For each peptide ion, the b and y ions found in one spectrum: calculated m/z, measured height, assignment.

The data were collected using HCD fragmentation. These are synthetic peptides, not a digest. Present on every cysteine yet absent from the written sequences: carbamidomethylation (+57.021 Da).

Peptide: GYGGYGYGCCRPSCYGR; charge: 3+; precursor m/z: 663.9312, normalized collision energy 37
{175.119, 160} [y1]
{221.092, 270} [b2]
{232.140, 60} [y2]
{278.114, 180} [b3]
{335.135, 100} [b4]
{395.204, 50} [y3]
{448.214, 20} [y7(2+)]
{528.229, 50} [y8(2+)]
{555.234, 40} [y4]
{608.244, 50} [y9(2+)]
{636.755, 400} [y10(2+)]
{642.266, 60} [y5]
{718.283, 230} [b7]
{739.319, 500} [y6]
{746.798, 959} [y12(2+)]
{828.329, 180} [y13(2+)]
{856.840, 240} [y14(2+)]
{885.351, 999} [y15(2+)]

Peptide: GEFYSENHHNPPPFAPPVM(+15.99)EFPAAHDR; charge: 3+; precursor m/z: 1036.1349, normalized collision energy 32
{175.119, 180} [y1]
{187.071, 50} [b2]
{290.146, 30} [y2]
{333.670, 10} [y6(2+)]
{334.140, 80} [b3]
{407.204, 20} [y7(2+)]
{427.205, 40} [y3]
{498.242, 40} [y4]
{545.243, 20} [y9(2+)]
{551.223, 20} [b9(2+)]
{569.279, 30} [y5]
{594.777, 20} [y10(2+)]
{608.244, 160} [b10(2+)]
{643.303, 120} [y11(2+)]
{656.771, 190} [b11(2+)]
{666.332, 320} [y6]
{691.830, 999} [y12(2+)]
{705.297, 120} [b12(2+)]
{727.348, 20} [y13(2+)]
{753.823, 20} [b13(2+)]
{813.400, 180} [y7]
{827.358, 70} [b14(2+)]
{862.876, 90} [b15(2+)]
{897.935, 80} [y16(2+)]
{911.403, 20} [b16(2+)]
{942.443, 80} [y8]
{946.462, 70} [y17(2+)]
{964.380, 80} [b8]
{1009.463, 10} [b18(2+)]
{1089.478, 60} [y9]
{1101.438, 110} [b9]
{1215.481, 440} [b10]
{1285.599, 120} [y11]
{1312.534, 70} [b11]
{1382.652, 180} [y12]
{1409.587, 10} [b12]
{1453.689, 20} [y13]
{1653.708, 20} [b14]
{1697.810, 50} [y15]
{1724.745, 80} [b15]

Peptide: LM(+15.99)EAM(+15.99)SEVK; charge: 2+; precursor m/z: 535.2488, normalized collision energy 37
{147.113, 749} [y1]
{246.181, 916} [y2]
{261.127, 555} [b2]
{375.224, 111} [y3]
{390.169, 111} [b3]
{461.206, 111} [b4]
{462.256, 444} [y4]
{478.707, 139} [y8(2+)]
{609.291, 278} [y5]
{680.328, 583} [y6]
{809.371, 999} [y7]
{824.316, 83} [b7]
{956.406, 278} [y8]

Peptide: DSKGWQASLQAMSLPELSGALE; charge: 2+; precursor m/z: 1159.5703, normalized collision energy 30
{148.060, 50} [y1]
{261.145, 200} [y2]
{389.203, 40} [y4]
{476.235, 110} [y5]
{574.262, 60} [b5]
{586.788, 40} [b11(2+)]
{589.319, 120} [y6]
{652.309, 20} [b12(2+)]
{702.321, 110} [b6]
{752.367, 30} [b14(2+)]
{773.358, 130} [b7]
{800.893, 20} [b15(2+)]
{815.415, 999} [y8]
{860.390, 60} [b8]
{865.414, 40} [b16(2+)]
{921.956, 20} [b17(2+)]
{928.499, 130} [y9]
{965.472, 20} [b18(2+)]
{973.474, 140} [b9]
{993.983, 40} [b19(2+)]
{1015.531, 60} [y10]
{1029.502, 50} [b20(2+)]
{1101.532, 160} [b10]
{1146.571, 30} [y11]
{1172.569, 100} [b11]
{1217.608, 40} [y12]
{1303.610, 110} [b12]
{1390.642, 50} [b13]
{1503.726, 120} [b14]

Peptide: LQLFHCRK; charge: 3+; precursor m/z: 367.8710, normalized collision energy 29
{147.113, 30} [y1]
{242.150, 209} [b2]
{300.655, 999} [y4(2+)]
{303.214, 75} [y2]
{374.190, 626} [y5(2+)]
{430.732, 477} [y6(2+)]
{463.245, 656} [y3]
{494.761, 119} [y7(2+)]
{600.303, 790} [y4]
{747.372, 567} [y5]
{860.456, 60} [y6]

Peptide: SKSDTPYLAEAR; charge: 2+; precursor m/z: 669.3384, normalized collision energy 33
{175.119, 110} [y1]
{216.134, 529} [b2]
{246.156, 260} [y2]
{303.166, 100} [b3]
{375.199, 40} [y3]
{410.222, 40} [y7(2+)]
{418.193, 140} [b4]
{446.236, 110} [y4]
{519.241, 110} [b5]
{559.320, 70} [y5]
{625.822, 90} [y11(2+)]
{722.383, 80} [y6]
{819.436, 999} [y7]
{892.441, 10} [b8]
{920.484, 380} [y8]
{1035.510, 230} [y9]
{1092.521, 20} [b10]
{1122.543, 899} [y10]